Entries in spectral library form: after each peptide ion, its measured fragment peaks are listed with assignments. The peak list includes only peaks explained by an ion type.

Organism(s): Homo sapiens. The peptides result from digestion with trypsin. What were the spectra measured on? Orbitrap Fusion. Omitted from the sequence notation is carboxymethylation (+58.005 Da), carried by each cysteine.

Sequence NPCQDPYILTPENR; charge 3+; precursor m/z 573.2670
<pre>
175.118/17 y1
258.132/17 y4²⁺
289.163/11 y2
502.161/12 internal-PCQD
515.257/100 y4
616.201/23 b5
616.305/55 y5
713.254/19 b6
729.388/64 y6
876.315/50 b7
989.399/32 b8
</pre>
How sure: 99%